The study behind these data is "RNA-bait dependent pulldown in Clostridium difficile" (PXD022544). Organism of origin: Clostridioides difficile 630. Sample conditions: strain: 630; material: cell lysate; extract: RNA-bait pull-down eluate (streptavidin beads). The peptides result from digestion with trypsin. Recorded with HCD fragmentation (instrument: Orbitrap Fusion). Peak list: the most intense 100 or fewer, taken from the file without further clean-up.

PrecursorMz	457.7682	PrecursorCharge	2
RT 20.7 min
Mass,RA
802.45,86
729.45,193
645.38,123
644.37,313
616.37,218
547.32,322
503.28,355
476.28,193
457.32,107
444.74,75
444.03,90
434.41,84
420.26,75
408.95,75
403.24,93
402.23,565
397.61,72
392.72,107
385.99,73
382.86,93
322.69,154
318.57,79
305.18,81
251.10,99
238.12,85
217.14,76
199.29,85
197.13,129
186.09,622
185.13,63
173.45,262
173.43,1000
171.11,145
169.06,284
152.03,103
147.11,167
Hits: {"GQIITPSAK": "very strong"}
PTMs: none | Calculated mass: 913.5233 Da | Mass error: -1.6 ppm | Bond coverage: 6 of 8 | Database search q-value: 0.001 | Protein: Ethanolamine corrinoid cobalamin adenosyltransferase (eutT, Q187M9) | Organism: Clostridioides difficile | Measured neutral mass: 913.522 Da | Stretches of unproven order: G1-Q2, S7-A8
Labelled peaks:
147.11  y1
169.06  b2-NH3
186.09  b2
305.18  y3
402.23  y4
403.24  y4+i
420.26  y8-H2O²⁺
503.28  y5
616.37  y6
729.45  y7